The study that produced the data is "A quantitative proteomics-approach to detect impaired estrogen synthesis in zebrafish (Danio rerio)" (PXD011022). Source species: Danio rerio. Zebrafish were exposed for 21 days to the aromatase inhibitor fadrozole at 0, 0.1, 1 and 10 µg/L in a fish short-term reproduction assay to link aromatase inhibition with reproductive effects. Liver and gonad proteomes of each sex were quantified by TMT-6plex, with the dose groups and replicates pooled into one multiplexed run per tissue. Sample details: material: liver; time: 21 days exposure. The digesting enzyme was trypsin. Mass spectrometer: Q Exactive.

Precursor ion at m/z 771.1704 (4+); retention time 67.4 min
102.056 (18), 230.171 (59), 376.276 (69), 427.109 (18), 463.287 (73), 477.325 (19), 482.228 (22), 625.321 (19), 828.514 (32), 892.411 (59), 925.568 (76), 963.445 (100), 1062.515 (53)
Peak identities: 102.06: immonium E, 230.17: tag ion, 376.28: y1, 463.29: y6^2+, 828.51: y5, 892.41: b6, 925.57: y6, 963.45: b7, 1062.52: b8
Assignment: [TMT6plex]-SESETEAVAGVLEVGTVTPAPPVQQK[TMT6plex]
Estimated probability: 0.60
Observed mass: 3080.652 Da